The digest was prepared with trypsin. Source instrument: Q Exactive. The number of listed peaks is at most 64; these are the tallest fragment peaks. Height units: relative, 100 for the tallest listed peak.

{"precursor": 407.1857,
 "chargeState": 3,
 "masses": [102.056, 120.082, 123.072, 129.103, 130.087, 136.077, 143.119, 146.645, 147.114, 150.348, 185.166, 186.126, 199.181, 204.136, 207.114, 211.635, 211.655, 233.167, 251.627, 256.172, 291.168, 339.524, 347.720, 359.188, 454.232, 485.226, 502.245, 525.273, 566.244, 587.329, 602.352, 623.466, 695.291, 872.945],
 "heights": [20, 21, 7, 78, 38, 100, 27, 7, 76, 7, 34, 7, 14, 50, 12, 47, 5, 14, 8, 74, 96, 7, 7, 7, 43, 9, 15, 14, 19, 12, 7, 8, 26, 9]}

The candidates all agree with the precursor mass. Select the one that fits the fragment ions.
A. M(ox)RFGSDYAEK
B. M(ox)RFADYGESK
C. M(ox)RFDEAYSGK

Option C.

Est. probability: 99%
Assignments:
147.114	y1
204.136	y2
291.168	y3
454.232	y4
525.273	y5
566.244	b4
695.291	b5
129.103	y1-H2O
130.087	y1-NH3
186.126	y2-H2O
502.245	b4-CH4SO
102.056	E immonium
120.082	F immonium
136.077	Y immonium